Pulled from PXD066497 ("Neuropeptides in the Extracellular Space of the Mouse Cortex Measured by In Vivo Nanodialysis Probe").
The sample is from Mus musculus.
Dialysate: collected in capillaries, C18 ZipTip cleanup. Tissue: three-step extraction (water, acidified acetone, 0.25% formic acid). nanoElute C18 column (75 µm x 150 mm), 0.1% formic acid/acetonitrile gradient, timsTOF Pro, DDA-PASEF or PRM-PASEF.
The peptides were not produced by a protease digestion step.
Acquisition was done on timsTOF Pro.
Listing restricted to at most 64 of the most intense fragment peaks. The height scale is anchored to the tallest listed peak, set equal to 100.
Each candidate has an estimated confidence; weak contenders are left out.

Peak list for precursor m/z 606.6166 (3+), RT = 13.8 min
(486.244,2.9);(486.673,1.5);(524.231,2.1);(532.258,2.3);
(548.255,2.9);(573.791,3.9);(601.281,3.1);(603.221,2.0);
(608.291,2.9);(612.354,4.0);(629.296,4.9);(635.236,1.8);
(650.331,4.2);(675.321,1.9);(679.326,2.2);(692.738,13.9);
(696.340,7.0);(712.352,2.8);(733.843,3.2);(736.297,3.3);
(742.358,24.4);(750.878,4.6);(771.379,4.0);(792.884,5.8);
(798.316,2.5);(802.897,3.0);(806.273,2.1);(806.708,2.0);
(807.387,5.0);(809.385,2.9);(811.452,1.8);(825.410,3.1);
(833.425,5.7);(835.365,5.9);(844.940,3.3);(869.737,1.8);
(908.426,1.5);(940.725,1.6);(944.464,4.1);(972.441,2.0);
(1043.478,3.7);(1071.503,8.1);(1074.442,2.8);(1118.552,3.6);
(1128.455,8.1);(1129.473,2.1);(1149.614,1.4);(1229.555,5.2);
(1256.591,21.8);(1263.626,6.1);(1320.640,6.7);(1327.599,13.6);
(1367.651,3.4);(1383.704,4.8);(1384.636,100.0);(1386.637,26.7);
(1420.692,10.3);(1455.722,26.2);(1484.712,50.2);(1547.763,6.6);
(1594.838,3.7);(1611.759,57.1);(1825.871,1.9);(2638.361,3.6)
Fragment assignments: b13 at 1384.636; b15 at 1611.759; b14^2+ at 742.358; b11 at 1256.591; b12 at 1327.599; b9 at 1071.503; b13-CH4SO at 1320.640; b15-CH4SO at 1547.763; b7 at 835.365; b7-CH4SO at 771.379; y14-H2O at 1367.651; b6 at 736.297; b14-NH3^2+ at 733.843; b8 at 972.441
Call: M[Oxidation]RECISVHVGQAGVQMG
Reliability: high, 99%
Alternative assignments: none found
Modified residues: oxidation on M1 | Elemental formula: C73H124N24O24S3 | Monoisotopic mass: 1816.8382 Da | Bond coverage: 9 of 16 | Precursor neutral mass: 1816.828 Da